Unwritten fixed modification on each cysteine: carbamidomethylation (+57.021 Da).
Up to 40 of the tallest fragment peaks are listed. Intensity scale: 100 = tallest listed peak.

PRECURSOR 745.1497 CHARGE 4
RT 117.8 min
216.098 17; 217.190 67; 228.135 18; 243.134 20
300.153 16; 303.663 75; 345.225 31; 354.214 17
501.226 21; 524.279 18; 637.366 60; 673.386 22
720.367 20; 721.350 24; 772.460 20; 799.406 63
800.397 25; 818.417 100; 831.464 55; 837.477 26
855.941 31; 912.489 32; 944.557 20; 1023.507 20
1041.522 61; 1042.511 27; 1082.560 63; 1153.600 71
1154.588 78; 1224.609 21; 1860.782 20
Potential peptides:
1. QGLEILSENGLIIASTNAANMTVSQFKK [90%]
Modified residues: none
Formula: C129H217N35O43S
Share of listed intensity explained: 52%
Source protein: Class I SAM-dependent rRNA methyltransferase (IGS65_004210, A0AAX1K4S4)
Residues: 316-343
Species: Streptococcus mutans
Neutral mass: 2976.570 Da
Peak labels:
ion	m/z
TN internal	216.10
LE internal	243.13
GLE internal	300.15
b5-NH3	524.28
y5	637.37
y13 2+	720.37
y15 2+	799.41
y7	837.48
y16 2+	855.94
y17 2+	912.49
b10-H2O	1023.51
b10	1041.52
y9	1082.56
y10	1153.60
b11	1154.59

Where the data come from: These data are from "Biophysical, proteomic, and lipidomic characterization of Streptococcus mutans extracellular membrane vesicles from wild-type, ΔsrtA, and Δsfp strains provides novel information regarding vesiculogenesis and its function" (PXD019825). Sample origin: Streptococcus mutans serotype C. Sample details: material: cytoplasmic membrane; medium: Terleckyj defined medium; genotype: wild type. The peptides result from digestion with trypsin. The instrument used was Q Exactive HF.